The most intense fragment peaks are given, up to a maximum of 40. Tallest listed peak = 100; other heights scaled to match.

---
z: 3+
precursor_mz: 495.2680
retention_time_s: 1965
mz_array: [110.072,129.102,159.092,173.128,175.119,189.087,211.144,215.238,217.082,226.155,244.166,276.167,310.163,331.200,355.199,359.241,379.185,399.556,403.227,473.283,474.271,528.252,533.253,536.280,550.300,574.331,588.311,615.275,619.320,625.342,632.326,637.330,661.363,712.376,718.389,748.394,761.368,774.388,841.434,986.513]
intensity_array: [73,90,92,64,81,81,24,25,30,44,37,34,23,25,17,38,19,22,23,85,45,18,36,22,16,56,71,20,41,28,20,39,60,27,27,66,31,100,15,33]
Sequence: SPTHLTVSSTNALR, 99%
Mods: none; Molecular formula: C62H106N20O22; Monoisotopic mass: 1482.7791 Da; Backbone bonds with an ion: 8 of 13; Residues whose order the peaks leave open: S1-L5, A12-L13
Interpreted peaks: 110.072 [immonium H] | 175.119 [y1] | 310.163 [b6-H2O^2] | 359.241 [y3] | 473.283 [y4] | 536.280 [b5] | 550.300 [internal PTHLT] | 574.331 [y5] | 619.320 [b6-H2O] | 637.330 [b6] | 661.363 [y6] | 718.389 [b7-H2O] | 748.394 [y7]

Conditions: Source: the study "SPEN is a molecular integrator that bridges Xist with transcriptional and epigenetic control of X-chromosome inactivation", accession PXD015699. Source organism: Mus musculus. Recorded for this sample: material: nuclear extract; extract: GFP-trap immunoprecipitate. Digestion: trypsin. Fragmentation was carried out by HCD, with Q Exactive HF-X as the instrument.